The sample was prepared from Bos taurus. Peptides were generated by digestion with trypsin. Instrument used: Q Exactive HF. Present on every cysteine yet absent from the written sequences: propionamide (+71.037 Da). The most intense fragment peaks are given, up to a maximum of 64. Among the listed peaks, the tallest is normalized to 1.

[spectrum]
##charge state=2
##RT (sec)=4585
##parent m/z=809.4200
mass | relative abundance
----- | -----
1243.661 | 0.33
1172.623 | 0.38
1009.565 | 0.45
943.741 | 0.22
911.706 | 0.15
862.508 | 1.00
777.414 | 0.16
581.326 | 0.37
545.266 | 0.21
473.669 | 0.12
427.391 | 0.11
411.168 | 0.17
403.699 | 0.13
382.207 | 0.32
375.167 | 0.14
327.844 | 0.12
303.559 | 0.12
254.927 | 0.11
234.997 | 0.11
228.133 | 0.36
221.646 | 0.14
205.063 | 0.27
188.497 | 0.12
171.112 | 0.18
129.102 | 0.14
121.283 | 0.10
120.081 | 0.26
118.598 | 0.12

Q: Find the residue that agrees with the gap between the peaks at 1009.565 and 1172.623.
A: gap=163.058; residue=tyrosine (Y); residue mass=163.063

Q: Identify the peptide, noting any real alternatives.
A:
1. GLGM(ox)AYFPAISLSFK (almost certain)

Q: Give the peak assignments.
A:
immonium F: 120.081
y1-H2O: 129.102
b2: 171.112
GM(ox) internal: 205.063
b3: 228.133
b4: 375.167
b5-CH4SO: 382.207
b6-CH4SO: 545.266
y5: 581.326
precursor-CH4SO(2+): 777.414
y9: 1009.565
y10: 1172.623
y11: 1243.661

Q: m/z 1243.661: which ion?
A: The peak at m/z 1243.661 belongs to y11, i.e. the last 11 residues (AYFPAISLSFK), charge 1+.

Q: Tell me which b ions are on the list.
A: b2, b3 and b4.

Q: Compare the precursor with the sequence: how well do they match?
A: Calculated m/z 809.4209 implies an error of -1.1 ppm.